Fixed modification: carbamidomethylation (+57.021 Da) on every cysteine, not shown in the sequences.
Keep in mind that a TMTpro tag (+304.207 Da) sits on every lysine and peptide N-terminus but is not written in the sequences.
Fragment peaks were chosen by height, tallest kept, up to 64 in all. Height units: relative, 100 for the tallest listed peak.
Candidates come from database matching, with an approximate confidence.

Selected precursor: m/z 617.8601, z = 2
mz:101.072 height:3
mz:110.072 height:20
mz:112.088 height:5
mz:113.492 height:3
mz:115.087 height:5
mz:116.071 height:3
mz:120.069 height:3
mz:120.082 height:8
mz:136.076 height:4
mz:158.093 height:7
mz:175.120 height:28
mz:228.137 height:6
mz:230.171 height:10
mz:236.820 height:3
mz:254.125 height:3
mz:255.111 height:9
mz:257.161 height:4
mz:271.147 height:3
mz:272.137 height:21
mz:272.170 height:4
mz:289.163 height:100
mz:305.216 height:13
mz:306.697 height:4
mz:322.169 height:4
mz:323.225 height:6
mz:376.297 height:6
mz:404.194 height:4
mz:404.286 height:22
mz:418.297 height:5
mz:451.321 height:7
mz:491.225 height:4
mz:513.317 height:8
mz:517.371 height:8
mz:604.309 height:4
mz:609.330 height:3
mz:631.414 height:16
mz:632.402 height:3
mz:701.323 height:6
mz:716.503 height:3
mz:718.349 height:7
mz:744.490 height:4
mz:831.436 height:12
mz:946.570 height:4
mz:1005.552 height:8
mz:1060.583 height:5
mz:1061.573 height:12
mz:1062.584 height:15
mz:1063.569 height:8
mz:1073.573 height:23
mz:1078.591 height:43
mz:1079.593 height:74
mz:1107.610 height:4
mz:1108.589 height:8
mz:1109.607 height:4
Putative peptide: VINLSDNR
Confidence: low
Other possibilities: VLNLSDNR (low)
The I/L forms fit the peaks equally well.
Measured neutral mass: 1233.706 Da
Assigned peaks, assuming the first:
112.088 → immonium R-NH3
158.093 → y1-NH3
175.120 → y1
228.137 → int. IN
272.137 → y2-NH3
289.163 → y2
305.216 → tag ion
404.194 → y3
404.286 → b1
491.225 → y4
517.371 → b2
604.309 → y5
631.414 → b3
701.323 → y6-NH3
716.503 → a4
718.349 → y6
744.490 → b4
831.436 → y7

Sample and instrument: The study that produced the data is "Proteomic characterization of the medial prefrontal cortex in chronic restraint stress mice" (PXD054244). The origin of the sample is Mus musculus. Recorded for this sample: material: medial prefrontal cortex. The proteins were cleaved with trypsin. The peptides were measured on Orbitrap Fusion Lumos.